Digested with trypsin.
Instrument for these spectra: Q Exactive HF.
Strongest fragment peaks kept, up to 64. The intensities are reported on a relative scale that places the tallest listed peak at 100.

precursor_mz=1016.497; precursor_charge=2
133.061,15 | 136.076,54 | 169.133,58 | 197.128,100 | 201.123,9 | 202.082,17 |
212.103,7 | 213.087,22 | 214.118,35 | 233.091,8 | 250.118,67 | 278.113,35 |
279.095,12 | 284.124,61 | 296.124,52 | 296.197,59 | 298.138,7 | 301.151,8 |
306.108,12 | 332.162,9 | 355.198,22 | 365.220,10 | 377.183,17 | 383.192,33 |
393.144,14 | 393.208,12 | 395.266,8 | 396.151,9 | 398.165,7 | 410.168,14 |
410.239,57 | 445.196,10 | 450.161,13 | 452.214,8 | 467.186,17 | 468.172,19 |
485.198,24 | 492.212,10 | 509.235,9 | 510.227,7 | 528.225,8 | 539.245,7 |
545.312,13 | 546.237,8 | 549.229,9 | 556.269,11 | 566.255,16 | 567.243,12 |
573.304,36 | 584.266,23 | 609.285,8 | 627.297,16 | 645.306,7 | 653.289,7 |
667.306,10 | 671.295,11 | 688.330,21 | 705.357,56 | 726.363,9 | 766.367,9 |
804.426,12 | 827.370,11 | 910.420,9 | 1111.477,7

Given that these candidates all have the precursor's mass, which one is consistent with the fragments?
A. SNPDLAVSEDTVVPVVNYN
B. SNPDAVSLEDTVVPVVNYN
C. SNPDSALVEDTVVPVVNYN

Answer: B

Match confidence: 0.99
What each peak is:
* 284.124 = int(PDA)
* 296.197 = int(VVP)
* 410.239 = int(PVVN)
* 705.357 = y_6
* 136.076 = imm. Y
* 296.124 = y_2
* 573.304 = int(PVVNY)
* 278.113 = y_2-H2O
* 383.192 = int(PDAV)
* 485.198 = b_5
* 584.266 = b_6
* 688.330 = y_6-NH3
* 468.172 = b_5-NH3
* 377.183 = int(VNY)
* 202.082 = b_2
* 467.186 = b_5-H2O
* 566.255 = b_6-H2O
* 133.061 = y_1
* 410.168 = y_3
* 393.144 = y_3-NH3
* 279.095 = y_2-NH3
* 804.426 = y_7
* 567.243 = b_6-NH3
* 671.295 = b_7
* 556.269 = a_6
* 445.196 = int(SLED)
* 492.212 = y_4-NH3
* 396.151 = b_4-H2O
* 509.235 = y_4
* 766.367 = b_8-H2O
* 395.266 = int(VVPV)
* 398.165 = int(NPDA)
* 653.289 = b_7-H2O